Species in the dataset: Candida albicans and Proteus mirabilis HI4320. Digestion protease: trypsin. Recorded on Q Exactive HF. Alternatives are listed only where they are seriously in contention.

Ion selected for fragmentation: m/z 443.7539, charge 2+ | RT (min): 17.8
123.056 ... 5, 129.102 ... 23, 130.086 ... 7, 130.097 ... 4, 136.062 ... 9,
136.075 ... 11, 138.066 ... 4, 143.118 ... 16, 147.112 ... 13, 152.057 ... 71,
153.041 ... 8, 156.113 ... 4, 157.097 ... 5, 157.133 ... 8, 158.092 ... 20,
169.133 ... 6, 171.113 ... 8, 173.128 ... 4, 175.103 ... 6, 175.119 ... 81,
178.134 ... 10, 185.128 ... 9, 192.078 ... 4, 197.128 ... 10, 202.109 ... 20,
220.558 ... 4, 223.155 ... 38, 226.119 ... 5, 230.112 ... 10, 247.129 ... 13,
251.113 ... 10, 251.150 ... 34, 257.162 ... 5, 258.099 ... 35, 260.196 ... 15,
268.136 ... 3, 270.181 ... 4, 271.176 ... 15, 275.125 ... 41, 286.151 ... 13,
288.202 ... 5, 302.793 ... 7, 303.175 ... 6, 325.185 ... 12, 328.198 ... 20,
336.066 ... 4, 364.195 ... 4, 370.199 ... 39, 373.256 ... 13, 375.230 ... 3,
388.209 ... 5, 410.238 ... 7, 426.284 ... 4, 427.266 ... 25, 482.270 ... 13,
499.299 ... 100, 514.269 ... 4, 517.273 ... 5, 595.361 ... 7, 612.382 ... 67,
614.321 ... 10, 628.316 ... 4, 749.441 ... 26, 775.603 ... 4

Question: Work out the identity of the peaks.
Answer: y1 = 175.119, y2 = 303.175, y4 = 499.299, y5 = 612.382, y6 = 749.441, b2 = 275.125, b3 = 388.209, y1-NH3 = 158.092, y2-NH3 = 286.151, y4-NH3 = 482.270, y5-NH3 = 595.361, b3-H2O = 370.199, a2 = 247.129, internal PV-CO = 169.133, internal PV = 197.128, internal HL-CO = 223.155, internal HL = 251.150, internal PVQ = 325.185

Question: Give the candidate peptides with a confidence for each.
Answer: HHLPVQR
How sure: high, 99%